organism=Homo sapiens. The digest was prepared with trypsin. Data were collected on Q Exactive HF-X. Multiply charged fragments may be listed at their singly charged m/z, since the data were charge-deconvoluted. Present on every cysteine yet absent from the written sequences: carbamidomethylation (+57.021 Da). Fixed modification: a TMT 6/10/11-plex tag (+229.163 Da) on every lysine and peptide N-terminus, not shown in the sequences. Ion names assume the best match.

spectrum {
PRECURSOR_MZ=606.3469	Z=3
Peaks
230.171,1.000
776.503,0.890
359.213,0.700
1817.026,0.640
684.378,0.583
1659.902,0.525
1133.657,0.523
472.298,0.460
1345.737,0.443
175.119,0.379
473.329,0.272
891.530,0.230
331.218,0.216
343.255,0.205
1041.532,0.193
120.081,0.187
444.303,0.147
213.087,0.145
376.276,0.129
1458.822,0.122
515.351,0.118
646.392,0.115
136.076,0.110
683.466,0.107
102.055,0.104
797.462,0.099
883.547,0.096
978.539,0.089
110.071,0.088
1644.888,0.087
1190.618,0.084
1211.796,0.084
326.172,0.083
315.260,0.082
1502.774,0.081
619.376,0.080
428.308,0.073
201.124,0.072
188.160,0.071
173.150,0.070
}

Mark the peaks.
175.119 y1, 776.503 y4, 891.530 y5, 1133.657 y7, 1345.737 y9, 1458.822 y10, 359.213 b1, 472.298 b2, 684.378 b4, 797.462 b5, 1041.532 b7, 515.351 y2-NH3, 646.392 y3-NH3, 331.218 a1, 444.303 a2, 1817.026 prec, 213.087 internal PD, 326.172 internal LPD, 102.055 imm E, 230.171 tag ion

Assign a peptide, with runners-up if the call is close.
ELPDLEDLMKR
Certainty: secure
Could also be: none